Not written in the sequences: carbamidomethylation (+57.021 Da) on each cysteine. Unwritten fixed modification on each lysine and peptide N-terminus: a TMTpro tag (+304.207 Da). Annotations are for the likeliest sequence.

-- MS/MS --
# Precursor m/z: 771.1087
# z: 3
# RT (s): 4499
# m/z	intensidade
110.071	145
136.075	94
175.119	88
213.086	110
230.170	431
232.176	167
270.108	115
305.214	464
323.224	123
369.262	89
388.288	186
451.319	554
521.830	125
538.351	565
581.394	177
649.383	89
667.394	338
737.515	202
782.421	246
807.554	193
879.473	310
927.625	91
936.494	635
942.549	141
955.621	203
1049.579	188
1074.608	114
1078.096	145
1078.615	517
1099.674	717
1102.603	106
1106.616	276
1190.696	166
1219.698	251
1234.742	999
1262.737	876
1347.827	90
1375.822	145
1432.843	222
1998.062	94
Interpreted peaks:
imm(Y)	136.075
int. PD	213.086
int. GPD	270.108
whole tag	305.214
b1^2	369.262
y1	451.319
b4^2	521.830
y2	538.351
y3-18	649.383
y3	667.394
b1	737.515
y4	782.421
y5	879.473
a3	927.625
y6	936.494
b3	955.621
y7	1049.579
b5	1099.674
a6	1234.742
b6	1262.737
a7	1347.827
b7	1375.822
b8	1432.843
Candidate: KAFSGYLGPDESK
Est. probability: 99%
Lower-ranked matches: none
Mods: only the fixed ones
Monoisotopic mass: 2310.3041 Da
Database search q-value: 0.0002
Source protein: S-formylglutathione hydrolase (Esd, Q9R0P3)
Protein positions: 186-198
Taxon: Mus musculus

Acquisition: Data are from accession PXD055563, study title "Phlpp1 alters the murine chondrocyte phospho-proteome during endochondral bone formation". Species sampled: Mus musculus. Sample details: material: chondrocytes; extract: total protein (unenriched); fraction: 03. For digestion, trypsin was used. The spectra were recorded on Orbitrap Fusion Lumos.